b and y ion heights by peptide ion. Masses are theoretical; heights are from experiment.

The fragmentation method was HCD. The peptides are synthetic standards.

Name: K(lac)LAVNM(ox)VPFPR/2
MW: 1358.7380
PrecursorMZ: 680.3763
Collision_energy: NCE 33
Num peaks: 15
175.119 7 y1
272.172 15 y2
314.207 40 b2
385.245 78 b3
419.240 4 y3
484.313 4 b4
516.293 66 y4
598.356 2 b5
615.361 18 y5
745.391 4 b6
762.397 12 y6
876.440 56 y7
975.508 40 y8
1046.545 100 y9
1159.629 17 y10

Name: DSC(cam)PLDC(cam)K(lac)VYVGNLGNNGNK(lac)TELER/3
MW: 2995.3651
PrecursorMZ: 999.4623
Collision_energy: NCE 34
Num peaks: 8
175.119 73 y1
304.162 19 y2
417.246 34 y3
546.288 32 y4
647.336 54 y5
847.452 19 y6
961.495 23 y7
1018.516 100 y8

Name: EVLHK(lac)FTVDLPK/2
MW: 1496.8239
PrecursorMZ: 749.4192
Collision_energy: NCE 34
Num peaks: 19
147.113 19 y1
229.118 17 b2
244.166 100 y2
342.202 2 b3
357.250 15 y3
464.250 2 b7^2
472.277 5 y4
479.261 13 b4
571.345 2 y5
578.822 11 y9^2
672.393 5 y6
679.377 17 b5
819.461 8 y7
826.446 7 b6
927.493 4 b7
1019.577 11 y8
1026.562 3 b8
1141.589 11 b9
1156.636 3 y9

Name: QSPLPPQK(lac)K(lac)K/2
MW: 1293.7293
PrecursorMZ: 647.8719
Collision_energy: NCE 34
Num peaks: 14
147.113 18 y1
216.098 8 b2
313.151 5 b3
347.229 4 y2
386.732 3 y5^2
426.235 2 b4
435.258 58 y6^2
523.287 5 b5
547.345 5 y3
675.404 3 y4
772.456 17 y5
869.509 100 y6
982.593 3 y7
1079.646 17 y8

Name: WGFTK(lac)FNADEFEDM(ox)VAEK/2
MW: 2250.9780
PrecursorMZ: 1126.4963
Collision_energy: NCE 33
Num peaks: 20
147.113 49 y1
244.108 100 b2
276.155 22 y2
347.193 61 y3
391.176 49 b3
446.261 24 y4
492.224 16 b4
593.296 42 y5
692.340 28 b5
708.317 36 b11^2
708.323 36 y6
837.366 15 y7
839.409 16 b6
953.452 10 b7
984.434 29 y8
1113.477 18 y9
1228.504 33 y10
1299.541 32 y11
1413.584 38 y12
1560.652 39 y13

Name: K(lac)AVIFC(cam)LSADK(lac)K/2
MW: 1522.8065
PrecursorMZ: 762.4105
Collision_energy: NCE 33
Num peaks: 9
147.113 9 y1
272.160 51 b2
347.229 33 y2
371.229 100 b3
462.256 11 y3
484.313 4 b4
533.293 12 y4
620.325 23 y5
733.409 15 y6

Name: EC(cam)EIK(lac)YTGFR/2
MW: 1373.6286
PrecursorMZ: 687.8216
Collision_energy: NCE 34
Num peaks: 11
175.119 35 y1
322.164 1 y5^2
322.187 4 y2
379.209 20 y3
422.222 4 y6^2
478.764 1 y7^2
480.257 36 y4
643.320 84 y5
843.436 100 y6
956.520 47 y7
1085.563 47 y8

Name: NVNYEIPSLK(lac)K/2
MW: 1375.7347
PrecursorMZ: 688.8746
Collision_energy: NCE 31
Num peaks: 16
147.113 27 y1
214.119 45 b2
322.703 1 y5^2
328.162 20 b3
347.229 25 y2
460.313 13 y3
491.225 4 b4
547.345 3 y4
620.267 2 b5
644.398 100 y5
733.352 3 b6
757.482 14 y6
886.524 15 y7
917.436 1 b8
1049.588 13 y8
1163.631 28 y9

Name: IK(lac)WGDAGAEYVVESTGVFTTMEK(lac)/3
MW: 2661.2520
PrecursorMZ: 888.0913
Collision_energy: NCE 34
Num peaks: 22
110.071 15 y1^2
314.207 45 b2
436.219 12 b8^2
479.217 11 y3
500.740 10 b9^2
580.265 10 y4
582.272 15 b10^2
672.335 14 b5
681.312 20 y5
743.372 22 b6
800.394 25 b7
828.381 28 y6
871.431 14 b8
927.449 14 y7
984.471 85 y8
1000.473 100 b9
1085.518 11 y9
1163.537 34 b10
1172.550 15 y10
1262.605 13 b11
1301.593 33 y11
1400.661 18 y12

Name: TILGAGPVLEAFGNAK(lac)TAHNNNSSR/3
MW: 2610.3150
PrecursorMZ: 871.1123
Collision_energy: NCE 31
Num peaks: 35
175.095 2 y3^2
175.119 15 y1
215.139 100 b2
262.151 16 y2
328.223 10 b3
349.183 1 y3
385.245 9 b4
414.689 3 y7^2
450.208 1 y8^2
463.226 10 y4
513.303 4 b6
577.269 7 y5
636.308 1 y11^2
691.312 25 y6
693.329 22 y12^2
721.840 5 y13^2
795.374 15 y14^2
806.441 4 b16^2
828.371 17 y7
830.893 30 y15^2
895.414 31 y16^2
899.408 15 y8
951.956 28 y17^2
1000.456 22 y9
1050.017 7 y19^2
1078.528 26 y20^2
1114.046 14 y21^2
1142.557 14 y22^2
1199.099 38 y23^2
1200.572 28 y10
1271.609 6 y11
1442.673 7 y13
1589.741 4 y14
1712.922 6 b17
1789.821 3 y16

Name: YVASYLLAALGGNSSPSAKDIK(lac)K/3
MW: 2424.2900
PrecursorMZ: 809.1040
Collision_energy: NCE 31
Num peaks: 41
147.113 45 y1
263.139 100 b2
334.176 28 b3
347.229 25 y2
421.208 16 b4
460.313 9 y3
479.782 6 y8^2
566.814 4 y10^2
575.340 9 y4
584.271 15 b5
623.836 15 y11^2
652.346 18 y12^2
680.857 38 y13^2
697.356 6 b6
703.435 12 y5
737.399 24 y14^2
772.918 34 y15^2
774.472 7 y6
808.436 62 y16^2
810.440 90 b7
861.504 4 y7
864.978 47 y17^2
881.477 5 b8
921.520 18 y18^2
952.514 3 b9
958.557 57 y8
1003.052 2 y19^2
1045.589 17 y9
1082.086 17 y21^2
1122.619 1 b11
1131.621 2 y22^2
1132.621 30 y10
1246.664 10 y11
1303.685 7 y12
1360.707 58 y13
1380.716 1 b14
1473.791 19 y14
1544.828 12 y15
1564.801 1 b16
1615.865 6 y16
1728.949 2 y17

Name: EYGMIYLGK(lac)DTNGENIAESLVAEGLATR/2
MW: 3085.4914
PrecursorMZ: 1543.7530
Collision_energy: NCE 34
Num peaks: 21
175.119 36 y1
276.167 10 y2
347.204 37 y3
350.135 53 b3
481.175 23 b4
517.309 73 y5
594.259 12 b5
646.352 35 y6
717.389 100 y7
757.323 18 b6
816.457 43 y8
929.541 17 y9
1016.573 50 y10
1145.616 22 y11
1216.653 73 y12
1329.737 10 y13
1443.780 19 y14
1572.823 15 y15
1629.844 22 y16
1743.887 14 y17
1844.935 15 y18

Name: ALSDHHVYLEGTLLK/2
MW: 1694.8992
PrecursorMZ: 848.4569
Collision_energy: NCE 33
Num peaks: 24
147.113 100 y1
185.128 23 b2
260.197 49 y2
272.160 22 b3
462.222 13 b8^2
518.764 23 b9^2
524.246 44 b5
531.350 17 y5
583.285 25 b10^2
586.837 13 y10^2
611.796 20 b11^2
655.367 14 y11^2
661.305 52 b6
662.320 28 b12^2
760.374 54 b7
923.437 34 b8
936.540 37 y8
1035.609 45 y9
1036.521 13 b9
1165.564 17 b10
1172.667 33 y10
1222.585 23 b11
1323.633 12 b12
1436.717 11 b13

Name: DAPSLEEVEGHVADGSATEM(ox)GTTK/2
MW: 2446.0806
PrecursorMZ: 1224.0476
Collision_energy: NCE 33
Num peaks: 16
147.113 40 y1
248.160 69 y2
284.124 34 b3
349.208 60 y3
371.156 34 b4
406.230 100 y4
484.240 28 b5
553.265 44 y5
613.283 31 b6
783.355 40 y7
841.394 33 b8
998.446 62 y10
1164.517 45 b11
1184.510 78 y12
1263.585 69 b12
1334.622 43 b13